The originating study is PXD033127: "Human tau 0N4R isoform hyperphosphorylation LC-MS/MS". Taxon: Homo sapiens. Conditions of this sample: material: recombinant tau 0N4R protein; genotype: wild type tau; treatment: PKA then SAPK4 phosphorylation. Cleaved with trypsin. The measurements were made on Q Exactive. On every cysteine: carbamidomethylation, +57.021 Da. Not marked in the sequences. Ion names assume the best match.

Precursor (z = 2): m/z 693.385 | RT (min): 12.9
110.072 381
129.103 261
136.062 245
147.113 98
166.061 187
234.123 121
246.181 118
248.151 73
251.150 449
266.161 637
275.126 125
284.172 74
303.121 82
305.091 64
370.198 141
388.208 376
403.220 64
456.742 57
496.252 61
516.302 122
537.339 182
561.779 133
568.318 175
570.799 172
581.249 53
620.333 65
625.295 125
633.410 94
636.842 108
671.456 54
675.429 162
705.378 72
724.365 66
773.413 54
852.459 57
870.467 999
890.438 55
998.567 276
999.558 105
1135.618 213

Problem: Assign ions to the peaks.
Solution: 147.11 [y1]; 246.18 [y2]; 773.41 [y8]; 870.47 [y9]; 998.57 [y10]; 1135.62 [y11]; 568.32 [y11²⁺]; 636.84 [y12²⁺]; 251.15 [b2]; 388.21 [b3]; 516.30 [b4]; 456.74 [b9²⁺]; 570.80 [b11²⁺]; 620.33 [b12²⁺]; 129.10 [y1-H2O]; 852.46 [y9-H2O]; 370.20 [b3-H2O]; 266.16 [internal HK]; 275.13 [internal HH]; 403.22 [internal HHK]; 496.25 [internal PGGGQV]; 110.07 [imm H]

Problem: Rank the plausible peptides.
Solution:
1. IHHKPGGGQVEVK	almost certain

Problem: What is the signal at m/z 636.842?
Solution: You are looking at y12²⁺ at m/z 636.842, which corresponds to the last 12 residues (HHKPGGGQVEVK), charge 2+.

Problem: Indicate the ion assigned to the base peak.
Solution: The signal at m/z 870.467 is annotated y9: the last 9 residues (PGGGQVEVK), charge 1+.

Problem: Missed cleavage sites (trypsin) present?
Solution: The peptide contains none.